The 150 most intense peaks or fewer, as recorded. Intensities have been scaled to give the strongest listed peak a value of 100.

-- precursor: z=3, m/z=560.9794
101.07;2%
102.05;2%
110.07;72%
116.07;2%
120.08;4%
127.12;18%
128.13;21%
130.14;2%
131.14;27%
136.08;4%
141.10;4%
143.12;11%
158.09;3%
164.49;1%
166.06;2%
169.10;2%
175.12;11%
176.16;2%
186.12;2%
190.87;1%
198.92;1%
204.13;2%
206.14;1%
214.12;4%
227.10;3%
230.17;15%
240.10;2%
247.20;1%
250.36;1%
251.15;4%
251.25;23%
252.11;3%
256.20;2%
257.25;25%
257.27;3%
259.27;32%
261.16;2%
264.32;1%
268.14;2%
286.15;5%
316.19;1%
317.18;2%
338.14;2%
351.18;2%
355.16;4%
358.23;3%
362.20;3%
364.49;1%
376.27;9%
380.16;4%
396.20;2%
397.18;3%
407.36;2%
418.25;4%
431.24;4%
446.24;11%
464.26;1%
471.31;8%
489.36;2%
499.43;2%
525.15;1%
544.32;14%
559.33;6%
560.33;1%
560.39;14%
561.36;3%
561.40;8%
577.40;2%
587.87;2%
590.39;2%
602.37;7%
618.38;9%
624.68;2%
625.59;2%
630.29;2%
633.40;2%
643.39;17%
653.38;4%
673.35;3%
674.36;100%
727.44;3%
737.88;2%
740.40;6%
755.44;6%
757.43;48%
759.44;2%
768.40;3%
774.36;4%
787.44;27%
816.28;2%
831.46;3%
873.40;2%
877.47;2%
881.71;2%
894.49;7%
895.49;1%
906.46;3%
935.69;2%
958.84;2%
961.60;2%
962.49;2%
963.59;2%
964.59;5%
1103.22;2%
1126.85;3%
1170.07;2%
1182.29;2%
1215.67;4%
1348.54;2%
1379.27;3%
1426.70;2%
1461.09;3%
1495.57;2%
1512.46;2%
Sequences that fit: {"(+229.16)-SELDLHNVLQQR": "99%"}
Modified residues: a TMT 6/10/11-plex tag on the N-terminus; Molecular formula: C69[13C]4H122N21[15N]O23; Intensity explained: 58%; Bonds covered: 9 of 11; Protein match: Hsp70-interacting protein (MGAL_10B089606, A0A8B6FKJ0); Location: 271-282; Species: Mytilus galloprovincialis; Neutral mass: 1679.916 Da; Order not fixed by the main ion series: S1-E2
Assignments:
m/z 101.07: immonium Q
m/z 102.05: immonium E
m/z 110.07: immonium H
m/z 127.12: reporter ion
m/z 128.13: reporter ion
m/z 130.14: reporter ion
m/z 131.14: reporter ion
m/z 158.09: y(1)-NH3
m/z 175.12: y(1)
m/z 186.12: internal NV-CO
m/z 214.12: internal NV
m/z 230.17: intact tag
m/z 251.15: internal LH
m/z 252.11: internal HN
m/z 286.15: y(2)-NH3
m/z 351.18: internal HNV
m/z 418.25: a(2)
m/z 431.24: y(3)
m/z 446.24: b(2)
m/z 464.26: internal LHNV
m/z 544.32: y(4)
m/z 559.33: b(3)
m/z 560.33: b(3) isotope
m/z 643.39: y(5)
m/z 674.36: b(4)
m/z 740.40: y(6)-NH3
m/z 757.43: y(6)
m/z 759.44: a(5)
m/z 787.44: b(5)
m/z 877.47: y(7)-NH3
m/z 894.49: y(7)
m/z 895.49: y(7) isotope

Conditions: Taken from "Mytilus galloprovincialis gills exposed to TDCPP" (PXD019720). Sample source (organism): Mytilus galloprovincialis. Experimental condition: run type: fraction series; material: gills; mixed conditions: control, solvent control (acetone) and TDCPP 10 µg/L at 7 and 28 days; extract: high pH reversed-phase peptide fraction; fraction: fraction 4. Protease used: trypsin. For these measurements the instrument was LTQ Orbitrap Elite.